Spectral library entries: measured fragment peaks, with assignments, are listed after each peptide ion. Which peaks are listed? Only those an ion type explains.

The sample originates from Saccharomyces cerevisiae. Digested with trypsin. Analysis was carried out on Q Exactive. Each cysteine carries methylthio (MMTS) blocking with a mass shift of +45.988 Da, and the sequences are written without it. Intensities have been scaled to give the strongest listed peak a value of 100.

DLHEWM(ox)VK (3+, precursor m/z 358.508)
84.045 <14>[imm E-H2O]  84.081 <49>[imm K-NH3]  86.097 <100>[imm L/I]  88.040 <22>[a_1]  102.055 <4>[imm E]  110.071 <29>[imm H]
129.102 <51>[y_1-H2O]  130.086 <32>[y_1-NH3]  147.112 <55>[y_1]  159.092 <5>[imm W]  201.123 <22>[a_2]  246.180 <16>[y_2]
393.214 <4>[y_3]  423.202 <9>[y_6(2+)]  479.741 <3>[y_7(2+)]
Match probability: 0.99

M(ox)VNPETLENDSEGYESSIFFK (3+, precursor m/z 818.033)
187.144 <11>[internal TL-CO]  212.102 <8>[internal NP]  215.138 <10>[internal TL]  219.115 <31>[a_2]  230.076 <10>[internal ND]  247.110 <45>[b_2]
294.181 <39>[y_2]  361.152 <50>[b_3]  441.248 <61>[y_3]  554.333 <11>[y_4]  570.279 <11>[internal PETLE]  587.250 <11>[b_5]
670.280 <12>[b_6-H2O]  688.297 <15>[b_6]  728.397 <38>[y_6]  801.375 <11>[b_7]  857.437 <55>[y_7]  930.431 <13>[b_8]
1020.497 <13>[y_8]  1077.519 <100>[y_9]  1206.550 <16>[y_10]
Match probability: 0.99